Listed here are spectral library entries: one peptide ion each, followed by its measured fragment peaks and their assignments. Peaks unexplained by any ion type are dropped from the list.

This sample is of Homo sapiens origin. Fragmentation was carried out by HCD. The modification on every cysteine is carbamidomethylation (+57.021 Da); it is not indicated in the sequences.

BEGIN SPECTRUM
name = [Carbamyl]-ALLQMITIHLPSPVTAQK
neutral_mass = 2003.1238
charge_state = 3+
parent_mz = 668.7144
200.1389	0.14 "a2"
223.1546	0.07 "int IH-CO"
228.1336	0.77 "b2"
242.1490	0.18 "int LQ"
251.1494	0.16 "int IH"
258.1437	0.07 "y2-NH3"
313.2223	0.07 "a3"
341.2170	0.22 "b3"
352.1966	0.13 "int TIH"
355.2325	0.07 "int LLQ"
373.1881	0.09 "int LQM"
447.2547	0.16 "y4"
465.2814	0.10 "int ITIH"
469.2763	0.08 "b4"
539.3036	0.09 "y10++"
643.3751	0.19 "y6"
646.3701	0.09 "y12++"
702.9108	0.09 "y13++"
730.4057	0.07 "y7"
768.4307	0.20 "y14++"
809.4542	0.07 "y8-H2O"
823.4529	0.09 "y15-H2O++"
823.9498	0.22 "y15-NH3++"
827.4587	1.00 "y8"
832.4620	0.14 "y15++"
889.0025	0.13 "y16++"
940.5435	0.28 "y9"
1077.6008	0.30 "y10"
1291.7336	0.10 "y12"
END SPECTRUM
Confidence in the match: 0.99

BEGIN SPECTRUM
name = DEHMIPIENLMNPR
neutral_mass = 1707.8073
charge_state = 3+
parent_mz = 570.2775
175.1192	0.29 "y1"
183.1494	0.15 "int IP-CO"
211.1453	0.06 "int IP"
255.1443	0.34 "y2-NH3"
272.1730	0.29 "y2"
369.1883	0.20 "y3-NH3"
382.1361	0.71 "b3"
386.2163	0.25 "y3"
485.1835	0.16 "a4"
513.1774	0.98 "b4"
517.2559	0.96 "y4"
626.2611	1.00 "b5"
630.3407	0.28 "y5"
723.3098	0.17 "b6"
744.3817	0.56 "y6"
856.3942	0.23 "y7-NH3"
873.4303	0.33 "y7"
END SPECTRUM
Confidence in the match: 0.99